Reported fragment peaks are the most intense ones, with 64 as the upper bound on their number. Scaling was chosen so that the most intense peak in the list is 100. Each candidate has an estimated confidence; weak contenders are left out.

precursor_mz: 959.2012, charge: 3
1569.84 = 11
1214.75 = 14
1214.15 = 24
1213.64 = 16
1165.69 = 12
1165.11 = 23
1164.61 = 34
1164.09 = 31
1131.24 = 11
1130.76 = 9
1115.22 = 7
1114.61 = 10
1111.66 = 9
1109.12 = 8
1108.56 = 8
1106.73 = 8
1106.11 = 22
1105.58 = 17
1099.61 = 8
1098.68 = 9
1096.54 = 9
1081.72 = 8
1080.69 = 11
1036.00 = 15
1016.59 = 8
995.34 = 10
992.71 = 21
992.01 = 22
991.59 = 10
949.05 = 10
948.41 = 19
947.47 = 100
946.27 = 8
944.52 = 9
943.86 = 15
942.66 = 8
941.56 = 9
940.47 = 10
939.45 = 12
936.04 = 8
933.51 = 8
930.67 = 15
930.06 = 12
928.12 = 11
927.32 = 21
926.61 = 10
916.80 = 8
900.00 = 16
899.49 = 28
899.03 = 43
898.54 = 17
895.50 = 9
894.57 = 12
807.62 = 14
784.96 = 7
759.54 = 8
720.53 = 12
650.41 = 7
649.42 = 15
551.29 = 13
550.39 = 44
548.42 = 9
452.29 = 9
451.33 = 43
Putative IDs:
1. [TMTpro]-EVLLQQSVM[Oxidation]GYQVWSSAVVK[TMTpro] [99%]
Modifications: a TMTpro tag on the N-terminus, oxidation on M9 and a TMTpro tag on K20
Calculated monoisotopic mass: 2874.5810 Da
Precursor mass error: +0.3 ppm
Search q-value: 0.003
Measured neutral mass: 2874.582 Da
Stretches of unproven order: E1-L4, Q6-Y11, Q12-V13
Annotation:
1569.84 = 11 <?>
1214.75 = 14 <?>
1214.15 = 24 <?>
1213.64 = 16 <?>
1165.69 = 12 <?>
1165.11 = 23 <?>
1164.61 = 34 <?>
1164.09 = 31 <b18 2+>
1131.24 = 11 <?>
1130.76 = 9 <?>
1115.22 = 7 <?>
1114.61 = 10 <?>
1111.66 = 9 <?>
1109.12 = 8 <?>
1108.56 = 8 <?>
1106.73 = 8 <?>
1106.11 = 22 <?>
1105.58 = 17 <?>
1099.61 = 8 <?>
1098.68 = 9 <?>
1096.54 = 9 <?>
1081.72 = 8 <y7 isotope>
1080.69 = 11 <y7>
1036.00 = 15 <?>
1016.59 = 8 <?>
995.34 = 10 <y15 2+>
992.71 = 21 <?>
992.01 = 22 <b14 2+>
991.59 = 10 <?>
949.05 = 10 <?>
948.41 = 19 <?>
947.47 = 100 <?>
946.27 = 8 <?>
944.52 = 9 <?>
943.86 = 15 <?>
942.66 = 8 <?>
941.56 = 9 <?>
940.47 = 10 <?>
939.45 = 12 <?>
936.04 = 8 <?>
933.51 = 8 <?>
930.67 = 15 <?>
930.06 = 12 <?>
928.12 = 11 <?>
927.32 = 21 <?>
926.61 = 10 <?>
916.80 = 8 <?>
900.00 = 16 <?>
899.49 = 28 <?>
899.03 = 43 <?>
898.54 = 17 <b13 2+>
895.50 = 9 <y6 isotope>
894.57 = 12 <y6>
807.62 = 14 <y5>
784.96 = 7 <b11 2+>
759.54 = 8 <b4>
720.53 = 12 <y4>
650.41 = 7 <y3 isotope>
649.42 = 15 <y3>
551.29 = 13 <y2 isotope>
550.39 = 44 <y2>
548.42 = 9 <?>
452.29 = 9 <y1 isotope>
451.33 = 43 <y1>

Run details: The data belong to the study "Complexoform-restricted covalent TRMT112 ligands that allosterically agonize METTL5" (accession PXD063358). Source organism: Homo sapiens. Conditions of this sample: strain: Ramos; material: cells; extract: streptavidin enrichment of probe-labelled proteins (protein-directed ABPP); method: TMT multiplex, MS3, Orbitrap; multiplexed conditions: DMSO or competitors FWG-1A, FWG-1B, FWG-2A, FWG-2B (50 µM, 3 h) followed by alkyne probes FWG-3A, FWG-3B, FWG-4A, FWG-4B (10 µM, 1 h); fraction: 01. The peptides come from proteins digested with trypsin. For these spectra the fragmentation method was CID. Fragment m/z values are accurate only to about 0.5.